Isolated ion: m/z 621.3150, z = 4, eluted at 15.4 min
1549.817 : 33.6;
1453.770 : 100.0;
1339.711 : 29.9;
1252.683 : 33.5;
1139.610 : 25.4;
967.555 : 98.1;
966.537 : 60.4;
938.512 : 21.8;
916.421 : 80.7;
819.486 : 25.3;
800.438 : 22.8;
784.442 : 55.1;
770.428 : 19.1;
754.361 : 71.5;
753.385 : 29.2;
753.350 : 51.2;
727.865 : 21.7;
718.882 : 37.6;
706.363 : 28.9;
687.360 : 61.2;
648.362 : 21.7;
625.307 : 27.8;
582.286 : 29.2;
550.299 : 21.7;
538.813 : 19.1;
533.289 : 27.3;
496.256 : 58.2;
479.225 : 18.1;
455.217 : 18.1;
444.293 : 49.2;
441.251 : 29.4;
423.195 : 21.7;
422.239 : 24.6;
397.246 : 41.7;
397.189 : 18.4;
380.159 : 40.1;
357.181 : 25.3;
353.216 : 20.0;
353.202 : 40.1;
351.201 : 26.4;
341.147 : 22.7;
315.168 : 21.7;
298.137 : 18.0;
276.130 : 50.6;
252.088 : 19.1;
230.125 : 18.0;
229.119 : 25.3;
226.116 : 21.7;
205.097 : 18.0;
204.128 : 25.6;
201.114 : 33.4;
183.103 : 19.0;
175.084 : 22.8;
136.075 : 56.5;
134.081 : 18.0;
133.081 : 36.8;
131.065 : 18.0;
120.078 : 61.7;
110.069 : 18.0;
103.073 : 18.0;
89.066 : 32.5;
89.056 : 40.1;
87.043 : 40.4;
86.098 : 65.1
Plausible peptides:
* [+57.0215]-NPQVEQYLNSLTTHLHQAFGK (about even, 45%)
* none of these (about even, 55%)
Neutral mass: 2481.231 Da
Peak annotations:
* 1453.770 = y13
* 916.421 = b7
* 86.098 = immonium L/I
* 120.078 = immonium F
* 687.360 = y6
* 496.256 = b4
* 136.075 = immonium Y
* 753.350 = b6
* 380.159 = b3-17
* 718.882 = y13-17^2
* 1549.817 = y14-17
* 1252.683 = y11
* 1339.711 = y12
* 582.286 = internal PQVEQ
* 351.201 = y3
* 1139.610 = y10
* 229.119 = internal VE
* 422.239 = y4
* 800.438 = y7
* 315.168 = internal LNS
* 550.299 = y5
* 397.189 = b3
* 479.225 = b4-17
* 110.069 = immonium H
* 205.097 = internal FG

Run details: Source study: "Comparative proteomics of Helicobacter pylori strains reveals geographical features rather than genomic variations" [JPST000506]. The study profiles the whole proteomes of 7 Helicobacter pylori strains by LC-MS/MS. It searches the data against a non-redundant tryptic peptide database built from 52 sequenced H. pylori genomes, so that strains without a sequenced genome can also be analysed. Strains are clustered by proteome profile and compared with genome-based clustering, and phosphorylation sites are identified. Sample details: organism: Helicobacter pylori. Cleaved with trypsin.